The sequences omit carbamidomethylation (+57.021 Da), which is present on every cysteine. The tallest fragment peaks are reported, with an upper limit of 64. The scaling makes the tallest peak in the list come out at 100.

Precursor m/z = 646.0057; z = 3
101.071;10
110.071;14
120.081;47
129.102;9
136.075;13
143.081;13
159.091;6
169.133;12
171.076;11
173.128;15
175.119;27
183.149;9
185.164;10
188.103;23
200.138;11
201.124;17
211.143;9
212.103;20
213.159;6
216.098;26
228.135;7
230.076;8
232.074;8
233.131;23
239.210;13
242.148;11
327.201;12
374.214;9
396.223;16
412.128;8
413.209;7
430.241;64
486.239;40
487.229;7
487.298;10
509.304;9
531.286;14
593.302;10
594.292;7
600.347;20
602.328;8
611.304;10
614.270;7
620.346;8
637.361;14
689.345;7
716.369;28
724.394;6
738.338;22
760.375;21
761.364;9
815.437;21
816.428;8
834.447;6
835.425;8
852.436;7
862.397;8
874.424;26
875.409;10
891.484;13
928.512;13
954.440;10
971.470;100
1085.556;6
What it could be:
#1 NTPLANLQIPNCGLPSAR, probability 99%
Modified residues: only the fixed ones
Theoretical neutral mass: 1934.9996 Da
Bond coverage: 8 of 17
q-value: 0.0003
Stretches of unproven order: N1-T2, P3-L7, Q8-I9, G13-L14, P15-A17
Peaks accounted for: 971.470 -> y(9); 430.241 -> y(4); 486.239 -> y(9)++; 175.119 -> y(1); 216.098 -> b(2); 874.424 -> y(8); 188.103 -> a(2); 760.375 -> y(7); 600.347 -> y(6); 212.103 -> int. PN; 396.223 -> int. PLAN; 637.361 -> int. PLANLQ; 200.138 -> int. NL-CO; 242.148 -> int. LQ; 593.302 -> b(6)-H2O; 954.440 -> y(9)-NH3; 101.071 -> imm. Q; 509.304 -> int. PLANL; 211.143 -> int. PL; 183.149 -> int. PL-CO; 835.425 -> b(8)-NH3; 413.209 -> y(4)-NH3; 228.135 -> int. NL; 594.292 -> b(6)-NH3; 724.394 -> b(7); 834.447 -> b(8)-H2O

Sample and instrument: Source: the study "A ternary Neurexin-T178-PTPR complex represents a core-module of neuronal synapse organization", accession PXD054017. The study's record names Mus musculus and Rattus norvegicus. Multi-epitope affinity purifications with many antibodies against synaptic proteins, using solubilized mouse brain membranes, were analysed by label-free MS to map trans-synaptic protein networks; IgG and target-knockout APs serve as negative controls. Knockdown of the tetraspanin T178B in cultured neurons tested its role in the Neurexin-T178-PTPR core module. Protease for the digest: trypsin.